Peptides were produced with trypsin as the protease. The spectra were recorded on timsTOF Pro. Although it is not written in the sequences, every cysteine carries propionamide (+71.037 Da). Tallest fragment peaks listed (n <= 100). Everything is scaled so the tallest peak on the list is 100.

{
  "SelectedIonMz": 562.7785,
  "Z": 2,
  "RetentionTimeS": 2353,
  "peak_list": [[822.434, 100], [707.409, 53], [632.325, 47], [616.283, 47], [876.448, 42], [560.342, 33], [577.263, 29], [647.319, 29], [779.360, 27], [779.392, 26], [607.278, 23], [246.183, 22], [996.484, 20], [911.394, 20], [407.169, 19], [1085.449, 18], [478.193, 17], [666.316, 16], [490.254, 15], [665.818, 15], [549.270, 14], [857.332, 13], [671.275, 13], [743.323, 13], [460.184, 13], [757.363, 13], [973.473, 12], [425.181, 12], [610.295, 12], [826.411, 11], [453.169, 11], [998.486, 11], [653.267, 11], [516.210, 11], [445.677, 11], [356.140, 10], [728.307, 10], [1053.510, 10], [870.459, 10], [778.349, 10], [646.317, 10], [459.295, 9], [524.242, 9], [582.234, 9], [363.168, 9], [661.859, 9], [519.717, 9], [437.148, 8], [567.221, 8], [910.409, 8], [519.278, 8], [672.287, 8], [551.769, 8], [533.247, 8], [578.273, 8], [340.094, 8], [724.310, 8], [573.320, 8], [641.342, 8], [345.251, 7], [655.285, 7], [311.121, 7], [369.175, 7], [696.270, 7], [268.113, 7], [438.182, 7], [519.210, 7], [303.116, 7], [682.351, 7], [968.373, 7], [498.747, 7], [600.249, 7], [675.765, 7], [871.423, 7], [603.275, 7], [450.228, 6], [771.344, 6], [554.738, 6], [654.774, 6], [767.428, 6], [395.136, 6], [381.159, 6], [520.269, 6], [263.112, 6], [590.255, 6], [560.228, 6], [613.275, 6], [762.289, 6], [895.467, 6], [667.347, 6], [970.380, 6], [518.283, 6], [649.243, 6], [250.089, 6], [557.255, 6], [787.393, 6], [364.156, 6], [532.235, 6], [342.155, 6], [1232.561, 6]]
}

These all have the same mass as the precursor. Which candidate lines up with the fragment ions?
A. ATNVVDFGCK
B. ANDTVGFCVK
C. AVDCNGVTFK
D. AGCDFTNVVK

Answer: D

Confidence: high, 99%
Annotation:
y2: 246.183
y3: 345.251
y4: 459.295
y5: 560.342
y6: 707.409
y7: 822.434
y8: 996.484
y8^2: 498.747
y9: 1053.510
b3: 303.116
b7-H2O: 762.289
FTN internal: 363.168
CDF internal: 437.148
DFTN internal: 478.193